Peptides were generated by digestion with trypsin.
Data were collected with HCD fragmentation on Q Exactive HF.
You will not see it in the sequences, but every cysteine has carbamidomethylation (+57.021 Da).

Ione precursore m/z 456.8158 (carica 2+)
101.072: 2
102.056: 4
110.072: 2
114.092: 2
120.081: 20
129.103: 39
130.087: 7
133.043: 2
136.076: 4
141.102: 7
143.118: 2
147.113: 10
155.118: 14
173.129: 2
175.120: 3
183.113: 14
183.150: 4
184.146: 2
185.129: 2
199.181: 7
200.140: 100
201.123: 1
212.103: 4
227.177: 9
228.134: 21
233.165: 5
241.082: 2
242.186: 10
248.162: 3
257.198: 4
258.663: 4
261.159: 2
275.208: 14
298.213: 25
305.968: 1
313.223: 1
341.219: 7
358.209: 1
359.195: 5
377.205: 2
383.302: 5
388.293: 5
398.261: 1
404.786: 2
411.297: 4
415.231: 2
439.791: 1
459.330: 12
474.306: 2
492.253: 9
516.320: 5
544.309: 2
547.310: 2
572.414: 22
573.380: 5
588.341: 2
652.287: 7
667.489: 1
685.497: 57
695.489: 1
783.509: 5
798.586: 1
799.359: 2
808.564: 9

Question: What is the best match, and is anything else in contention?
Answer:
- NILLALKK, 99%

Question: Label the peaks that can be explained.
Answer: 129.103 (y1-H2O), 130.087 (y1-NH3), 147.113 (y1), 185.129 (int LA), 199.181 (int IL-CO), 200.140 (a2), 227.177 (int IL), 228.134 (b2), 242.186 (int LK), 257.198 (y2-H2O), 275.208 (y2), 298.213 (int LLA), 313.223 (a3), 341.219 (b3), 388.293 (y3), 411.297 (int ILLA), 459.330 (y4), 572.414 (y5), 685.497 (y6), 798.586 (y7)

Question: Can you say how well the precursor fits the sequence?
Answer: Theoretical m/z 456.8157; mass error +0.3 ppm.

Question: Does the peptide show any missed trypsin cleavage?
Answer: Missed after K7; count 1.